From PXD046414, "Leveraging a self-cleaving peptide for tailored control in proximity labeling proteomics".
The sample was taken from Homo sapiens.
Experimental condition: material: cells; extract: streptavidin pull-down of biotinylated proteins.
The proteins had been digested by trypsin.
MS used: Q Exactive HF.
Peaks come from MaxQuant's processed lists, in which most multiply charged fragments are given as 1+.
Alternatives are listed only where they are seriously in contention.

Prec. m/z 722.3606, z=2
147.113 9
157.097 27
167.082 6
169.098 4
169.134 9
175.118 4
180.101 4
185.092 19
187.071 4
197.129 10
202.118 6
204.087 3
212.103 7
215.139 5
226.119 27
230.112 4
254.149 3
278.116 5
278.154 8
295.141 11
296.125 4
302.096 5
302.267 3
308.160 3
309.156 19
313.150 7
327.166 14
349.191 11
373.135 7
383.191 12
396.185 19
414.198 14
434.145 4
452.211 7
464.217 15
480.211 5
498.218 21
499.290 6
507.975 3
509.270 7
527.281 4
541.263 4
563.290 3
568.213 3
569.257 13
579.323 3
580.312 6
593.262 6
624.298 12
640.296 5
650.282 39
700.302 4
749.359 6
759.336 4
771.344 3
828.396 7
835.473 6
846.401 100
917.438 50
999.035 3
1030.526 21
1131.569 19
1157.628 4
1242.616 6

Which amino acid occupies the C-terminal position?
That is lysine (K).

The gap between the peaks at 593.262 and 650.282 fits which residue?
The distance between the peaks is 57.020, which fits the residue mass of glycine (G), 57.021.

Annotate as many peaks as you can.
[(147.11, "y_1 +K"), (278.15, "y_2 +M"), (349.19, "y_3 +A"), (464.22, "y_4 +D"), (593.26, "y_5 +E"), (650.28, "y_6 +G"), (749.36, "y_7 +V"), (846.40, "y_8 +P"), (917.44, "y_9 +A"), (1030.53, "y_10 +L"), (1131.57, "y_11 +T"), (185.09, "b_2 +SP"), (313.15, "b_3 +Q"), (414.20, "b_4 +T"), (527.28, "b_5 +L"), (828.40, "y_8-H2O"), (1242.62, "y_12-NH3"), (167.08, "b_2-H2O"), (295.14, "b_3-H2O"), (296.13, "b_3-NH3"), (396.19, "b_4-H2O"), (509.27, "b_5-H2O"), (580.31, "b_6-H2O"), (157.10, "a_2"), (499.29, "a_5"), (169.10, "int AP"), (169.13, "int PV-CO"), (187.07, "int GE"), (197.13, "int PV"), (202.12, "int QT-CO"), (212.10, "int QT-H2O"), (215.14, "int TL"), (226.12, "int PQ"), (230.11, "int QT"), (254.15, "int PVG"), (302.10, "int GED"), (309.16, "int PQT-H2O"), (327.17, "int PQT"), (373.14, "int GEDA"), (383.19, "int PVGE"), (498.22, "int PVGED"), (569.26, "int PVGEDA")]

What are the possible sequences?
SPQTLAPVGEDAMK (near certain, 99%)